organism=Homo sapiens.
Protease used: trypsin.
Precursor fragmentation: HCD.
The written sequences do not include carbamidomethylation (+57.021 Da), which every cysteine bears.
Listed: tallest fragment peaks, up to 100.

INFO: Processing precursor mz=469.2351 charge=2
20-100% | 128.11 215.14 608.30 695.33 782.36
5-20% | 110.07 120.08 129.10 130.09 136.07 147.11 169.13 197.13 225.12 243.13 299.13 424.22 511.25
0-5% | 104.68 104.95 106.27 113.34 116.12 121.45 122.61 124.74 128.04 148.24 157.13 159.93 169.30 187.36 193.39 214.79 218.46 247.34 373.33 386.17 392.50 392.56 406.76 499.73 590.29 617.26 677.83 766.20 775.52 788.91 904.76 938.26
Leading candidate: (ac)-LSSPSNYK
Reliability: 0.99
Other candidates: n/a
Mods: acetylation on the N-terminus; Precursor error: +0.4 ppm; Intensity explained: 71%; Cleavages seen: 6 of 7; Protein match: Interferon-induced protein with tetratricopeptide repeats 5 (IFIT5, Q13325); Protein positions: 127-134; Species: Homo sapiens; Residues whose order the peaks leave open: N6-Y7
Assigned peaks: 147.11 y1; 424.22 y3; 511.25 y4; 608.30 y5; 695.33 y6; 782.36 y7; 243.13 b2; 129.10 y1-H2O; 130.09 y1-NH3; 590.29 y5-H2O; 225.12 b2-H2O; 128.11 a1; 215.14 a2; 299.13 int PSN; 386.17 int SPSN; 136.07 immonium Y